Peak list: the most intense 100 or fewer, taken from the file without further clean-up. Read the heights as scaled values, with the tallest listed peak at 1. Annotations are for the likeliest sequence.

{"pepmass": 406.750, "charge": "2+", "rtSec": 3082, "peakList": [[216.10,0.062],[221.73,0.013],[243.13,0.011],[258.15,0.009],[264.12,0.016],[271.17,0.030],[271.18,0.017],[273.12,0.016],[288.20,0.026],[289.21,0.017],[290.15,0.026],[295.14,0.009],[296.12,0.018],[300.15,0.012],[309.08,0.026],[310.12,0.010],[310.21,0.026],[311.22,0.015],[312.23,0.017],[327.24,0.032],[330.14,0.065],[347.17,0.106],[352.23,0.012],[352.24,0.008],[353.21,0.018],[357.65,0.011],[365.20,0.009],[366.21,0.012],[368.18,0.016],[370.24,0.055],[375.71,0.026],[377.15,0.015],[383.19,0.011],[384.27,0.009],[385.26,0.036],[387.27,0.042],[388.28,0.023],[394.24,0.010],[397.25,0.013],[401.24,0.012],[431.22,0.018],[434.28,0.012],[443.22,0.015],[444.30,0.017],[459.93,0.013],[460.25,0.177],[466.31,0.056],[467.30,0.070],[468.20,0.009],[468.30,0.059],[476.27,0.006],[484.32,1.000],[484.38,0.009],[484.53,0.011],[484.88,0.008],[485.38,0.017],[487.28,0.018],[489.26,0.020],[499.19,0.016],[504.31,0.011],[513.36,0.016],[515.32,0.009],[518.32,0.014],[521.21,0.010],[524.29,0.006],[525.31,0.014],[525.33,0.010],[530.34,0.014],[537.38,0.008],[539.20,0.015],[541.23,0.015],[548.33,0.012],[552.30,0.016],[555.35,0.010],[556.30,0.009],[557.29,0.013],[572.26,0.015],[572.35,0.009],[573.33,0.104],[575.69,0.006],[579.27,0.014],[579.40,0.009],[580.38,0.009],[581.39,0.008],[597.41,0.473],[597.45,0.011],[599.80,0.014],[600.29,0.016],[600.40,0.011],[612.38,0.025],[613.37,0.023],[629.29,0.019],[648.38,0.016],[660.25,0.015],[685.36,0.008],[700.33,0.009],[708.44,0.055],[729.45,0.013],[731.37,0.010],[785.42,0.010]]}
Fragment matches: [(216.10, "b2"), (271.17, "y2-NH3"), (288.20, "y2"), (310.21, "internal IPV"), (370.24, "y3-NH3"), (387.27, "y3"), (466.31, "y4-H2O"), (467.30, "y4-NH3"), (484.32, "y4"), (525.31, "b5"), (580.38, "y5-NH3"), (597.41, "y5"), (708.44, "y6-NH3")]
Putative IDs:
1. SQIPVLR, fairly confident
Modified residues: none; Calculated monoisotopic mass: 811.4916 Da; Backbone bonds with an ion: 4 of 6; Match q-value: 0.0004; Source protein: PX domain-containing protein C1450.12 (SPCC1450.12, Q9Y7N9); Protein positions: 59-65; Taxon: Schizosaccharomyces pombe; Measured neutral mass: 811.485 Da

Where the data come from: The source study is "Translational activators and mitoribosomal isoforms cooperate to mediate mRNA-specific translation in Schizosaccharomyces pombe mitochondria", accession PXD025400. The specimen is from Schizosaccharomyces pombe 927. Experimental condition: material: mitochondria; extract: anti-cMyc immunoprecipitate. Proteins were subjected to digestion with trypsin. The instrument was timsTOF Pro.